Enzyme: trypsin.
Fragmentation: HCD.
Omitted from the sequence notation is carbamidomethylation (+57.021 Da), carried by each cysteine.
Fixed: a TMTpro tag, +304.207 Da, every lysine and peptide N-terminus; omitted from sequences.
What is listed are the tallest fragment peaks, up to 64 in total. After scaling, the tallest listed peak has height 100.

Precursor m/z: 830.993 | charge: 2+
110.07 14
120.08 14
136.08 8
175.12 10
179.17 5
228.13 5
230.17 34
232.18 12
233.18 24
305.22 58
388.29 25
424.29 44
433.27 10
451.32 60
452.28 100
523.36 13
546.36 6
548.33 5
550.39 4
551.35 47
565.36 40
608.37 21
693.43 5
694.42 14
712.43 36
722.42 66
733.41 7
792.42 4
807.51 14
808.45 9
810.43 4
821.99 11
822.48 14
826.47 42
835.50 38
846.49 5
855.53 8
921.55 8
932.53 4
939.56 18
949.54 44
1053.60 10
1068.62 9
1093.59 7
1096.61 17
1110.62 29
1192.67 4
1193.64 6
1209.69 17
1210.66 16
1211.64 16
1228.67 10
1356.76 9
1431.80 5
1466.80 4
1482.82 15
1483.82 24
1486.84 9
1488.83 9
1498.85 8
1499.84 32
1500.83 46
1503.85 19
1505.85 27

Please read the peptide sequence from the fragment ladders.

The neutral mass is 1659.971 Da for the 2+ precursor at m/z 830.993.

Here is the y series, read from the C-terminus and starting from water plus a proton (19.018):
y1 451.32: +432.30 = K(+304.21)
y2 565.36: +114.04 = N
y3 712.43: +147.07 = F
y4 826.47: +114.04 = N
y5 939.56: +113.09 = L/I
Final y -> MH+: 721.42 = a stretch of undetermined residues

Stepping through the b ions from the N-terminus, beginning from a proton (1.007):
b? 949.54: +948.53 = a stretch of undetermined residues
b? 1096.61: +147.07 = F
b? 1210.66: +114.05 = N
What is left from the last b ion to MH+ less water: 432.31 = K(+304.21)

Combined: <721.42>LNFNK. These steps give only the mass of each gap. Leu and Ile weigh the same, so both are written L.

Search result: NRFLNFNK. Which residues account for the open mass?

721.42 Da is (+304.21)-NRF, whose residues add up to 721.420.
Its calculated mass is 1659.971 Da, and the precursor gives 1659.971.

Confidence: 0.98
Labelled peaks: {"120.08": "immonium F", "305.22": "tag ion", "451.32": "y1", "548.33": "y2-NH3", "565.36": "y2", "694.42": "a3", "712.43": "y3", "821.99": "prec-H2O++", "822.48": "prec-NH3++", "826.47": "y4", "921.55": "a5", "932.53": "b5-NH3", "939.56": "y5", "949.54": "b5", "1096.61": "b6", "1192.67": "b7-H2O", "1193.64": "b7-NH3", "1210.66": "b7"}